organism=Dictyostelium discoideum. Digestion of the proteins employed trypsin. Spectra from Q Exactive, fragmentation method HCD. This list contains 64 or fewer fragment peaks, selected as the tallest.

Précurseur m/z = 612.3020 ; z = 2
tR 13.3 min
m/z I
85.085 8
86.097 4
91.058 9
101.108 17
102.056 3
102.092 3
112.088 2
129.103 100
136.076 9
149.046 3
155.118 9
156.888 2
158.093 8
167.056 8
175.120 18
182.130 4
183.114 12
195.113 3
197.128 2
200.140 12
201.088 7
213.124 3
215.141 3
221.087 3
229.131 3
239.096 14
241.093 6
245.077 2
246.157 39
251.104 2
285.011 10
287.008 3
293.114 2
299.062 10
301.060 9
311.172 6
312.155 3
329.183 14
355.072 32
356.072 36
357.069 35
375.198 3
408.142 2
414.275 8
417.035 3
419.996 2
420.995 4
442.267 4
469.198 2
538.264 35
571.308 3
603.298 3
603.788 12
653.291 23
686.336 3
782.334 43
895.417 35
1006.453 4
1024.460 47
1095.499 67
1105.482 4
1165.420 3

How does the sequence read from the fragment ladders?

Precursor m/z 612.3020 at 2+ works out to 1222.589 Da neutral mass.

The y-ion series, read from the C-terminus, with a start of 19.018 (water plus a proton):
y1 175.120: +156.102 = R
y2 246.157: +71.037 = A
y3 375.198: +129.041 = E
y4 538.264: +163.066 = Y
y5 653.291: +115.027 = D
y6 782.334: +129.043 = E
y7 895.417: +113.083 = L/I
y8 1024.460: +129.043 = E
y9 1095.499: +71.039 = A
MH+ minus the last y ion: 128.10 = K

We read the b series from the N-terminus, starting from a proton (1.007):
b2 200.140: +199.133 = a mass that would fit A + K
b3 329.183: +129.043 = E
b4 442.267: +113.084 = L/I
b5 571.308: +129.041 = E
b6 686.336: +115.028 = D

The peptide assignment is KAEIEDYEAR, for which the calculated mass is 1222.583 Da. These steps cannot tell L from I.

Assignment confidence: 99%
Ions assigned:
- y9, 1095.499
- y8, 1024.460
- y6, 782.334
- y2, 246.157
- y4, 538.264
- y7, 895.417
- y5, 653.291
- y1, 175.120
- a1, 101.108
- b3, 329.183
- b2-NH3, 183.114
- parent-NH3^2, 603.788
- b2, 200.140
- Y immonium, 136.076
- y1-NH3, 158.093
- a4, 414.275
- int AE, 201.088
- b3-H2O, 311.172
- b2-H2O, 182.130
- L/I immonium, 86.097
- b4, 442.267
- y8-H2O, 1006.453
- y2-NH3, 229.131
- E immonium, 102.056
- y3, 375.198
- b6, 686.336
- b3-NH3, 312.155
- b5, 571.308
- parent-H2O^2, 603.298
- int ED, 245.077
- int EDY, 408.142
- int YE, 293.114
- R-NH3 immonium, 112.088